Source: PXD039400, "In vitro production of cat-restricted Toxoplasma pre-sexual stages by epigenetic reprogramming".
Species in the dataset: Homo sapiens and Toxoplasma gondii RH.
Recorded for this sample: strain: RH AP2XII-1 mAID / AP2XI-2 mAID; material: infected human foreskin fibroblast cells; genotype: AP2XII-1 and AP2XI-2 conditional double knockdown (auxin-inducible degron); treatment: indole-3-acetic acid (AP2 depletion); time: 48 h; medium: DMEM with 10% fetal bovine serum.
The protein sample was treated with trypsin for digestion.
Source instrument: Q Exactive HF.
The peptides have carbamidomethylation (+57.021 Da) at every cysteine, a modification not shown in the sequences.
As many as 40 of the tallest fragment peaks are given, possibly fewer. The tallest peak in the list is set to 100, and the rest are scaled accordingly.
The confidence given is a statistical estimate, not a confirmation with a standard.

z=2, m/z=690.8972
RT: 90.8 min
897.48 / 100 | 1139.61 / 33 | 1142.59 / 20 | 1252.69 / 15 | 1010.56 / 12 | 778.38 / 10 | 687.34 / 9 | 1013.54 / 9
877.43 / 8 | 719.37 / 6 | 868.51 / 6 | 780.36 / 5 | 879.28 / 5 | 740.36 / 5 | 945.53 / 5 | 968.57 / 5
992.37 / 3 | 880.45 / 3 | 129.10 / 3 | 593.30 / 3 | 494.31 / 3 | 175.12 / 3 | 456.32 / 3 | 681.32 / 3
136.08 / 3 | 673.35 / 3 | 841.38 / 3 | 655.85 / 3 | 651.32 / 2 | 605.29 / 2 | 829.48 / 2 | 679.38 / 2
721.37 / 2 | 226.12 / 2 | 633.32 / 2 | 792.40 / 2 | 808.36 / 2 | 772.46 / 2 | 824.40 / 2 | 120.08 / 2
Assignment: KIEIPLPNETAR - confident
Monoisotopic mass: 1379.7773 Da
Precursor error: +1.9 ppm
Share of listed intensity explained: 56%
Cleavages seen: 6 of 11
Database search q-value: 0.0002
Taxon: Toxoplasma gondii
Annotation: y1 at 175.12; y6 at 687.34; y8-NH3 at 880.45; y8 at 897.48; y9 at 1010.56; y10 at 1139.61; y11 at 1252.69